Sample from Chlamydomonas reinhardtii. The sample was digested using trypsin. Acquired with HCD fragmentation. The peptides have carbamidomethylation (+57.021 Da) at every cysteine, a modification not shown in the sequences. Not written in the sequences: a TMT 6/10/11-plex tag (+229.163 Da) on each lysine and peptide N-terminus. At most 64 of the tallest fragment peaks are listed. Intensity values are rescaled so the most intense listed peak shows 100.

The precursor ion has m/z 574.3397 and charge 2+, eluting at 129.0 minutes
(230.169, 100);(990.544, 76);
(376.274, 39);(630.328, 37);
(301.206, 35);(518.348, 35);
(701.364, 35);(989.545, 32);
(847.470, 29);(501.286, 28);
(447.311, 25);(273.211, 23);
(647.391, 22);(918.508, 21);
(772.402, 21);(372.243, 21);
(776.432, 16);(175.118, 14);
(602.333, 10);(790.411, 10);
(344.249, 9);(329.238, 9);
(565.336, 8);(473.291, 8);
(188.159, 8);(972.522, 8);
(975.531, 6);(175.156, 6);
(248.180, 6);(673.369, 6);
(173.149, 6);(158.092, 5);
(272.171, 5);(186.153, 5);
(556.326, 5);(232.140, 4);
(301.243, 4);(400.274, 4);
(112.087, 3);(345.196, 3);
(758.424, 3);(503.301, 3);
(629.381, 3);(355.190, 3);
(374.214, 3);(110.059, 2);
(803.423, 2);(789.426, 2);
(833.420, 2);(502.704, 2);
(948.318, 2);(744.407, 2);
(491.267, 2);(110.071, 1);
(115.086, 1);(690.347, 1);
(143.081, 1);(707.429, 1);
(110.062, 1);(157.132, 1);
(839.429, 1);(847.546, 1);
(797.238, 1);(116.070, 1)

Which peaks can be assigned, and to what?
- y1, 376.274
- y2, 447.311
- y3, 518.348
- y4, 647.391
- y5, 776.432
- y6, 847.470
- b1, 301.206
- b2, 372.243
- b3, 501.286
- b4, 630.328
- b5, 701.364
- b6, 772.402
- y4-H2O, 629.381
- y5-H2O, 758.424
- a1, 273.211
- a2, 344.249
- a3, 473.291
- a4, 602.333
- a5, 673.369
- a6, 744.407
- precursor-H2O++, 565.336
- int. AA-CO, 115.086
- int. AA, 143.081
- cleaved tag, 230.169

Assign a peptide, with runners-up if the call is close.
AAEEAAK
Est. probability: 0.99

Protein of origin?
AAA+ ATPase domain-containing protein (CHLRE_14g627576v5, A0A2K3CYE9), residues 466 to 472; the same sequence is also encoded elsewhere (other genes: 6).

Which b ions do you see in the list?
b1, b2, b3, b4, b5 and b6.

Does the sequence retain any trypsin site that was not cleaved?
No missed cleavages.